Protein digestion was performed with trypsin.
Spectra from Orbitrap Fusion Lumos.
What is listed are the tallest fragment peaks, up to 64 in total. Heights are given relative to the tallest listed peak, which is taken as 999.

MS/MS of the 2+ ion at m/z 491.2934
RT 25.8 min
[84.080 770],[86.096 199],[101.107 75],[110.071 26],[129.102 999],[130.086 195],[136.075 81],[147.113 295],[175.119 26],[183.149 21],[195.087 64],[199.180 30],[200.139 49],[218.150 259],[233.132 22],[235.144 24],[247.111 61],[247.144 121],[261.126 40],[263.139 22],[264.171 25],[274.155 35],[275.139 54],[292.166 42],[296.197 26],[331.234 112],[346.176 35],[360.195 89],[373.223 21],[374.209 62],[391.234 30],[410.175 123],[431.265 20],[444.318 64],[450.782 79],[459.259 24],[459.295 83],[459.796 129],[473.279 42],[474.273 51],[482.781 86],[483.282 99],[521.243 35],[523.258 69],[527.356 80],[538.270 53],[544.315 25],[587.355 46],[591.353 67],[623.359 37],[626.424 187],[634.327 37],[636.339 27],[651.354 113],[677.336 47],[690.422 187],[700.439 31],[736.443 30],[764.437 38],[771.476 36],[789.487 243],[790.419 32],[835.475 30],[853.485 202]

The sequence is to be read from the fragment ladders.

Precursor m/z 491.2934 at 2+ works out to 980.572 Da neutral mass.

y series, C-terminal end first, starting from the mass of water plus a proton (19.018):
y1 147.113: +128.095 = K
y2 218.150: +71.037 = A
y3 331.234: +113.084 = L/I
y4 444.318: +113.084 = L/I
y5 591.353: +147.035 = M(+15.99)
y6 690.422: +99.069 = V
y7 853.485: +163.063 = Y
From the end of the y ladder to the whole peptide (MH+): 128.09 = K

b ions, from the N-terminus, starting at a proton (1.007):
b2 292.166: +291.159 = perhaps K + Y (order unknown)
b3 391.234: +99.068 = V
b4 538.270: +147.036 = M(+15.99)
b5 651.354: +113.084 = L/I
b6 764.437: +113.083 = L/I
b7 835.475: +71.038 = A
Between the last b ion and the whole peptide (MH+ - H2O): 128.09 = K

Answer: the peptide is KYVM[Oxidation]ILAK, with calculated mass 980.573 Da. Caveat: nothing in these steps tells L from I.

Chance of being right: 0.99
Identified fragments: 84.080: immonium K-NH3; 86.096: immonium L/I; 101.107: a1; 129.102: y1-H2O; 130.086: y1-NH3; 136.075: immonium Y; 147.113: y1; 200.139: y2-H2O; 218.150: y2; 261.126: b4-NH3++; 264.171: a2; 274.155: b2-H2O; 275.139: b2-NH3; 292.166: b2; 331.234: y3; 360.195: internal VM[Oxidation]I; 373.223: b3-H2O; 374.209: b3-NH3; 391.234: b3; 410.175: internal YVM[Oxidation]; 444.318: y4; 459.295: precursor-CH4SO++; 473.279: internal VM[Oxidation]IL; 474.273: b4-CH4SO; 482.781: precursor-NH3++; 483.282: precursor-NH3++ iso1; 521.243: b4-NH3; 523.258: internal YVM[Oxidation]I; 527.356: y5-CH4SO; 538.270: b4; 587.355: b5-CH4SO; 591.353: y5; 623.359: a5; 626.424: y6-CH4SO; 634.327: b5-NH3; 651.354: b5; 690.422: y6; 700.439: b6-CH4SO; 736.443: a6; 764.437: b6; 771.476: b7-CH4SO; 789.487: y7-CH4SO; 835.475: b7; 853.485: y7